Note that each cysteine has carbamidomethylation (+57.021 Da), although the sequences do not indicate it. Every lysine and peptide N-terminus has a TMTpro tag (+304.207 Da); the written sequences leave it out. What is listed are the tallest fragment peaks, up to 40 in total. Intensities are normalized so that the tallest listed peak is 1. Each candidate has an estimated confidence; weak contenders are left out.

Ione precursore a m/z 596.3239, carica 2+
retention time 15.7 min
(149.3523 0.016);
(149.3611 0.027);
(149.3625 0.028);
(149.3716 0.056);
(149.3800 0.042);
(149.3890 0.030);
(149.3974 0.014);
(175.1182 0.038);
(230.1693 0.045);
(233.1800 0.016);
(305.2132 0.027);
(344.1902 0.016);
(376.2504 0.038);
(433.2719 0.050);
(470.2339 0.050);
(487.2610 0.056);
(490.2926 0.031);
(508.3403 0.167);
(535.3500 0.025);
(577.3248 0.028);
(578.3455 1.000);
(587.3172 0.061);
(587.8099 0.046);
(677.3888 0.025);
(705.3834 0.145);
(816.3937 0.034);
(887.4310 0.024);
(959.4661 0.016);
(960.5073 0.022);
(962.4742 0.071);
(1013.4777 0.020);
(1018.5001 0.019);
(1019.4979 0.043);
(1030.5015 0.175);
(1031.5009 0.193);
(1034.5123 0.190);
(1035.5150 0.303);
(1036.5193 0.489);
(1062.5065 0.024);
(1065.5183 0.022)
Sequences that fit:
#1 ANSQPSAGR, fairly confident
Modifications: only the fixed ones; Chemical formula: C42[13C]7H83N15[15N]2O17; Intensity explained: 16%; Protein: Replication protein A 32 kDa subunit (RPA2, P15927); Protein positions: 172-180
Peak assignments:
175.12,y1
487.26,y5
816.39,y8
376.25,b1
490.29,b2
577.32,b3
705.38,b4
960.51,b7
470.23,y5-17
677.39,a4
587.32,prec-18^2+
587.81,prec-17^2+
305.21,cleaved tag

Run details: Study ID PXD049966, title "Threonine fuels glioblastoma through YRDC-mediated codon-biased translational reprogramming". Sample from Homo sapiens. Recorded for this sample: strain: GSC456; material: glioblastoma stem cells; health: glioblastoma; fraction: 04. Digestion enzyme: trypsin. Instrument: Orbitrap Fusion Lumos; fragmentation: HCD.